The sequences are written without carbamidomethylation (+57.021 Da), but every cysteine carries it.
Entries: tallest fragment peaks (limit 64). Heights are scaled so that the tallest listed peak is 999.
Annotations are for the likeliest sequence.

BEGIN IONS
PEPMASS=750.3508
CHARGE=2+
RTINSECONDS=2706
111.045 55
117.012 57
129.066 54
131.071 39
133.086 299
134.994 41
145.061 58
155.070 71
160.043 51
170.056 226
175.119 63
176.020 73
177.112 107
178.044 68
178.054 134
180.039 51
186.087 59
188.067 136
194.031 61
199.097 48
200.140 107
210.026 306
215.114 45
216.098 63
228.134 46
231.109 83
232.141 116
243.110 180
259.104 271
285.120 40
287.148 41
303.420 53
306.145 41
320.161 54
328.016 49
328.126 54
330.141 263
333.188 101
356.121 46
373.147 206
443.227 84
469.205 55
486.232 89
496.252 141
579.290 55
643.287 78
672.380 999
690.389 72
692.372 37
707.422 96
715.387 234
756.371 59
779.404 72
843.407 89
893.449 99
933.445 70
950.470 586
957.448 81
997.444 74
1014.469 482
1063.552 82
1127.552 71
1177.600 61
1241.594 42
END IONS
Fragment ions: {"y9-CH4SO": 950.470, "y9": 1014.469, "b3": 259.104, "b2-H2O": 170.056, "b4": 373.147, "int GAN": 243.110, "y4": 496.252, "b2": 188.067, "y2": 232.141, "y3": 333.188, "y8-CH4SO": 893.449, "y7": 843.407, "b5": 486.232, "a3": 231.109, "y10-CH4SO": 1063.552, "y8": 957.448, "y5": 643.287, "y9-NH3": 997.444, "y7-CH4SO": 779.404, "y10": 1127.552, "y1": 175.119, "y11-CH4SO": 1177.600, "y6": 756.371, "y5-CH4SO": 579.290, "b5-NH3": 469.205, "b4-NH3": 356.121, "y2-NH3": 215.114, "y11": 1241.594, "y6-CH4SO": 692.372}
Proposed peptides:
#1 (carb)-SGANIGNSLM(ox)YTGR - medium, 80%

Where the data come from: The sample originates from Candidatus Nitrospira inopinata. Protease used: trypsin. The instrument in this experiment was Q Exactive HF; ions were fragmented by HCD.